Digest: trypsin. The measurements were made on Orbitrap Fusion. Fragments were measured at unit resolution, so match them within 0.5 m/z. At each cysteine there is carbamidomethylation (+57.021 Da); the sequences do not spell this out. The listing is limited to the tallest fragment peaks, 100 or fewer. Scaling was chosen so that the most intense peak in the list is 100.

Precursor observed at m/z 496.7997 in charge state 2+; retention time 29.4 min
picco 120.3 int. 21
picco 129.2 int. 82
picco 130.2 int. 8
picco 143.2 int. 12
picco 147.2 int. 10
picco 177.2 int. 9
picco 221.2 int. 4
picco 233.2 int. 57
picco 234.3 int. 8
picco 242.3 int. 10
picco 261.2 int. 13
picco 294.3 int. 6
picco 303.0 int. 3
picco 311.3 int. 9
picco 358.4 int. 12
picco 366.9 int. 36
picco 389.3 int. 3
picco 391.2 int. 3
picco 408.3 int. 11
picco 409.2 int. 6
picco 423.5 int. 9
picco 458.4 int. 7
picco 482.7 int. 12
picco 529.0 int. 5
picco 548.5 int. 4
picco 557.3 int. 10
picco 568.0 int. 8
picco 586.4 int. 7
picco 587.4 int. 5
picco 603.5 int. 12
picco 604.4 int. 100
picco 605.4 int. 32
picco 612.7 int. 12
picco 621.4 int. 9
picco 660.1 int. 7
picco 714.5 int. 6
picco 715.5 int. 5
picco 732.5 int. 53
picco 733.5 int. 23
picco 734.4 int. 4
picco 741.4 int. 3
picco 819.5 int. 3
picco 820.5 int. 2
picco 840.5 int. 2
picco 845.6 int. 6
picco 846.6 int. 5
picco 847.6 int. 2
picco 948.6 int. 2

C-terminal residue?
K, that is, lysine.

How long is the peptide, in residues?
Residues: 8.

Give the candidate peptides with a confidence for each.
FLKPVNFK
Certainty: 0.90
Alternatives: n/a

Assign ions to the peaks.
147.2  y1
294.3  y2
408.3  y3
604.4  y5
732.5  y6
366.9  y6²⁺
845.6  y7
423.5  y7²⁺
261.2  b2
389.3  b3
846.6  b7
129.2  y1-H2O
391.2  y3-NH3
586.4  y5-H2O
714.5  y6-H2O
233.2  a2
458.4  a4
605.4  y5 iso1
733.5  y6 iso1
847.6  b7 iso1

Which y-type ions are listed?
y1, y2, y3, y5, y6 and y7.